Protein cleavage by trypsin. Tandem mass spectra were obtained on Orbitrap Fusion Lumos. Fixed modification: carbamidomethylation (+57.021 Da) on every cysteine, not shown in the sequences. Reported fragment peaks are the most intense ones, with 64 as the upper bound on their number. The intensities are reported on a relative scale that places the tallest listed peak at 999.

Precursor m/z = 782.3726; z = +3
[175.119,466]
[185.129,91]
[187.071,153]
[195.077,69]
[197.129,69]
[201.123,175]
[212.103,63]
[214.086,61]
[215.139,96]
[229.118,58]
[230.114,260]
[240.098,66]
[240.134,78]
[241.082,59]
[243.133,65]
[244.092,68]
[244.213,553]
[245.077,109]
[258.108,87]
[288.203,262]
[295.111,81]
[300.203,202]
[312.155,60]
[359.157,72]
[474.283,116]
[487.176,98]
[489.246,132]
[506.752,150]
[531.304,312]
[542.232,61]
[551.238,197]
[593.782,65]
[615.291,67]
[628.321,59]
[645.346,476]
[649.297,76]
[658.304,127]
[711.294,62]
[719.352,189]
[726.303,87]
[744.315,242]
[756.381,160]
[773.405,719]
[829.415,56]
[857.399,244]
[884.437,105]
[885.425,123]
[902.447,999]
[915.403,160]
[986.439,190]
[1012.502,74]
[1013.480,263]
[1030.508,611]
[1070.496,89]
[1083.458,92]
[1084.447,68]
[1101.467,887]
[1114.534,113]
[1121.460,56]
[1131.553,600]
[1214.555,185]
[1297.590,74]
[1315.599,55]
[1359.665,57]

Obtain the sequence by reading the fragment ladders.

The precursor, m/z 782.3726 with charge state 3+, has neutral mass 2344.096 Da.

y-ion ladder, read starting at the C-terminus, from H2O plus a proton (19.018):
y1 175.119: +156.101 = R
y2 288.203: +113.084 = L/I
y3 474.283: +186.080 = W
y4 531.304: +57.021 = G
y5 645.346: +114.042 = N
y6 773.405: +128.059 = Q
y7 902.447: +129.042 = E
y8 1030.508: +128.061 = Q
y9 1131.553: +101.045 = T
y11 1359.665: +228.112 = a gap that may be D + L/I, or E + V, or M + P (this step gives no order)
End of the y ladder to MH+: 985.44 = a stretch that the mass alone does not identify

b series | from N-terminus | start H+ (1.007):
b? 187.071: +186.064 = a gap that may be W, or A + D, or E + G (this step gives no order)
b? 244.092: +57.021 = G
b? 487.176: +243.084 = a gap that may be D + Q, or E + N, or G + W (this step gives no order)
b? 744.315: +257.139 = a gap that may be E + K, or R + T (this step gives no order)
b? 857.399: +113.084 = L/I
b? 986.439: +129.040 = E
b? 1101.467: +115.028 = D
b? 1214.555: +113.088 = L/I
b? 1315.599: +101.044 = T

Partial sequence: <gap 186.064>G<gap 243.084><gap 257.139>LEDLTQEQNGWLR. L is written for L/I.

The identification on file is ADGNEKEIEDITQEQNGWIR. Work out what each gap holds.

AD weighs 186.064, for the gap of 186.064.
NE weighs 243.086, for the gap of 243.084.
KE weighs 257.138, for the gap of 257.139.
Its calculated mass is 2344.093 Da, and the precursor gives 2344.096.

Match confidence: firm
Assignments:
| m/z | ion |
|---|---|
| 175.119 | y1 |
| 288.203 | y2 |
| 474.283 | y3 |
| 531.304 | y4 |
| 645.346 | y5 |
| 773.405 | y6 |
| 902.447 | y7 |
| 1030.508 | y8 |
| 1131.553 | y9 |
| 1359.665 | y11 |
| 187.071 | b2 |
| 244.092 | b3 |
| 487.176 | b5 |
| 744.315 | b7 |
| 857.399 | b8 |
| 986.439 | b9 |
| 1101.467 | b10 |
| 551.238 | b10 2+ |
| 1214.555 | b11 |
| 1315.599 | b12 |
| 658.304 | b12 2+ |
| 628.321 | y5-NH3 |
| 756.381 | y6-NH3 |
| 884.437 | y7-H2O |
| 885.425 | y7-NH3 |
| 1012.502 | y8-H2O |
| 1013.480 | y8-NH3 |
| 506.752 | y8-H2O 2+ |
| 1114.534 | y9-NH3 |
| 726.303 | b7-H2O |
| 1083.458 | b10-H2O |
| 1084.447 | b10-NH3 |
| 542.232 | b10-H2O 2+ |
| 1297.590 | b12-H2O |
| 649.297 | b12-H2O 2+ |
| 197.129 | int IT-H2O |
| 201.123 | int DI-CO |
| 212.103 | int TQ-H2O |
| 215.139 | int IT |
| 229.118 | int DI |
| 230.114 | int TQ |
| 240.098 | int QE-H2O |
| 243.133 | int EI |
| 245.077 | int ED |
| 258.108 | int QE |
| 359.157 | int TQE |